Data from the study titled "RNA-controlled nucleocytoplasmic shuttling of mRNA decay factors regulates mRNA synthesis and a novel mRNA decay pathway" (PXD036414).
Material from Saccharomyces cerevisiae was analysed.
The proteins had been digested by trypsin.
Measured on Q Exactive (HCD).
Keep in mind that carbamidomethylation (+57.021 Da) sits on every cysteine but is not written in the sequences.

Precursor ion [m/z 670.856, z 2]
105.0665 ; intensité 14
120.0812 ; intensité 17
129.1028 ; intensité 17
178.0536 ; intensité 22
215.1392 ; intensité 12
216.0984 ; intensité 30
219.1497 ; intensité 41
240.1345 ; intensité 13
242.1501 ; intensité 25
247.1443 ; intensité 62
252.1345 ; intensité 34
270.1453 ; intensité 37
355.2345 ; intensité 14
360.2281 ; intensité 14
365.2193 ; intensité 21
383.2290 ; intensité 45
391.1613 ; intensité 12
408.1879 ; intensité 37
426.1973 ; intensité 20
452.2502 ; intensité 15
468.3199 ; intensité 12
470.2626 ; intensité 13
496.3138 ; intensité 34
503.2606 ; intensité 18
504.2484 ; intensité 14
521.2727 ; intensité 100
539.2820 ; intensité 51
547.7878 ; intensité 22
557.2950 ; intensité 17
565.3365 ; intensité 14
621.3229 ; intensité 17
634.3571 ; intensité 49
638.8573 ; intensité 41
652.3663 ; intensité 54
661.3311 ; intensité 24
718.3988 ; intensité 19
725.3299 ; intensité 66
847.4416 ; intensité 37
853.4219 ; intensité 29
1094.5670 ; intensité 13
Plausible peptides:
- VFLQKPYNM(ox)GK	near certain
Modified residues: oxidation on M9; Theoretical neutral mass: 1339.6958 Da; Share of listed intensity explained: 33%; Bond coverage: 5 of 10; Protein: RNA polymerase-associated protein RTF1 (RTF1, P53064); Species: Saccharomyces cerevisiae; Residues the ladder does not order: P6-K11
Assigned peaks: [(120.0812, "F immonium"), (129.1028, "y1-H2O"), (219.1497, "a2"), (247.1443, "b2"), (360.2281, "b3"), (503.2606, "internal KPYN"), (547.7878, "y9++"), (621.3229, "y10++"), (638.8573, "precursor-CH4SO++"), (661.3311, "y6-CH4SO"), (725.3299, "y6"), (853.4219, "y7"), (1094.5670, "y9")]